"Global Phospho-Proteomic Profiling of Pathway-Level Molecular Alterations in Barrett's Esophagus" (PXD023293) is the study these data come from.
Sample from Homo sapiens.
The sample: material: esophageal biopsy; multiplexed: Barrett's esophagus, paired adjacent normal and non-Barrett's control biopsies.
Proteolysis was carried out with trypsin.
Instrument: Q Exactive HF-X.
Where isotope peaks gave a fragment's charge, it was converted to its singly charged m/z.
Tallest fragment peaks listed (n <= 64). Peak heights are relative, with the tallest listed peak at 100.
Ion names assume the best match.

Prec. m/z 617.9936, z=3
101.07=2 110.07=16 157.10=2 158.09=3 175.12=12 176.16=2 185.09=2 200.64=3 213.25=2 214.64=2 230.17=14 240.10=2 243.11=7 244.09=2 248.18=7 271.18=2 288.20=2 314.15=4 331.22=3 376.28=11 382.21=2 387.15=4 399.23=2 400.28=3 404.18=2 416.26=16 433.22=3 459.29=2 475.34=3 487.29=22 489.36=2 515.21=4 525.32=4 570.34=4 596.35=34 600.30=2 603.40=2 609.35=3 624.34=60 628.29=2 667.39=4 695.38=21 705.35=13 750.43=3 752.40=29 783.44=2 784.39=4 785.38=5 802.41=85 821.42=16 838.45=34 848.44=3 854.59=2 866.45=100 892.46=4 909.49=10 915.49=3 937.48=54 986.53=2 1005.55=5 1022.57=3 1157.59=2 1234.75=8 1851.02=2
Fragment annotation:
175.12 → y1
288.20 → y2
416.26 → y3
705.35 → y6
802.41 → y7
915.49 → y8
986.53 → y9
1157.59 → y11
487.29 → b2
624.34 → b3
695.38 → b4
752.40 → b5
866.45 → b6
937.48 → b7
158.09 → y1-NH3
271.18 → y2-NH3
399.23 → y3-NH3
784.39 → y7-H2O
785.38 → y7-NH3
848.44 → b6-H2O
459.29 → a2
596.35 → a3
667.39 → a4
838.45 → a6
909.49 → a7
157.10 → internal PS-CO
185.09 → internal PS
243.11 → internal AGN
244.09 → internal DQ
314.15 → internal AGNA
387.15 → internal PSSD
515.21 → internal PSSDQ
628.29 → internal PSSDQI
101.07 → imm. Q
110.07 → imm. H
230.17 → tag ion
Putative peptide: (tmt)-WAHAGNAIPSSDQIR
P(correct): 0.99
Runners-up: none found
PTMs: a TMT 6/10/11-plex tag on the N-terminus
Chemical formula: C78[13C]4H127N24[15N]O24
Calculated mass: 1850.9590 Da
Share of listed intensity explained: 84%
Backbone bonds with an ion: 11 of 14
Species: Homo sapiens
Measured neutral mass: 1850.959 Da